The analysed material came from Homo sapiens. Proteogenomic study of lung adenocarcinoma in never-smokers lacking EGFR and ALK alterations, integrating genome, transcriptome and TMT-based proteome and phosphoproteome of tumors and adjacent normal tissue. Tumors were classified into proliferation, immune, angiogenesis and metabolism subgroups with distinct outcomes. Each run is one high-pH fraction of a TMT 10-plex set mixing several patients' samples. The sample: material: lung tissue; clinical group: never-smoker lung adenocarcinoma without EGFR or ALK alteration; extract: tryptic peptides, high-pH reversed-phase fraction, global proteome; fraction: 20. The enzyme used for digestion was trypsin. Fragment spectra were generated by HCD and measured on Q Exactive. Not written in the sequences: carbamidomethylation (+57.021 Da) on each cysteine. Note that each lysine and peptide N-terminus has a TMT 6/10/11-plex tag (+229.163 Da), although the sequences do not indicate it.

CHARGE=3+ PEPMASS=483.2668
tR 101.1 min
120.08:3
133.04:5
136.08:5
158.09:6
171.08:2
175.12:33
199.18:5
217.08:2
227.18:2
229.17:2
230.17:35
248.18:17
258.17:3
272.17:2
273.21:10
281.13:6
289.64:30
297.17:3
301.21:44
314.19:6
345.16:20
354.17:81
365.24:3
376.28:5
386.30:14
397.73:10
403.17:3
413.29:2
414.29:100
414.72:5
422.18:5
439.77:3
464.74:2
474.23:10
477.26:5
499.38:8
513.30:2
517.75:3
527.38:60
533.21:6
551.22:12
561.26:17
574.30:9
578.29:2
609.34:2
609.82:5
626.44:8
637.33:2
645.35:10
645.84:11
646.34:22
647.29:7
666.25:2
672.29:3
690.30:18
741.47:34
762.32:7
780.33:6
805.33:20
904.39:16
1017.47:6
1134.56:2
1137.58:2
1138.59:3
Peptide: ALIVDESCRR
ID confidence: very high
Lower-ranked matches: none
PTMs: only the fixed ones
Elemental formula: C57[13C]4H107N18[15N]O19S
Precursor error: -2.1 ppm
Explained intensity: 79%
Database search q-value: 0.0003
Organism: Homo sapiens
Measured neutral mass: 1446.779 Da
Stretches of unproven order: S7-R9
Identified fragments:
| m/z | ion |
|---|---|
| 133.04 | imm(C(cam)) |
| 158.09 | y1-17 |
| 175.12 | y1 |
| 199.18 | int LI-28 |
| 217.08 | int ES |
| 227.18 | int LI |
| 230.17 | intact tag |
| 273.21 | a1 |
| 281.13 | y4-17^2+ |
| 289.64 | y4^2+ |
| 301.21 | b1 |
| 314.19 | y2-17 |
| 345.16 | y5-18^2+ |
| 354.17 | y5^2+ |
| 386.30 | a2 |
| 403.17 | y6-17^2+ |
| 414.29 | b2 |
| 474.23 | y3-17 |
| 477.26 | precursor-18^3+ |
| 499.38 | a3 |
| 517.75 | y8^2+ |
| 527.38 | b3 |
| 533.21 | int ESCR |
| 561.26 | y4-17 |
| 574.30 | y9^2+ |
| 578.29 | y4 |
| 626.44 | b4 |
| 690.30 | y5-17 |
| 741.47 | b5 |
| 805.33 | y6-17 |
| 904.39 | y7-17 |
| 1017.47 | y8-17 |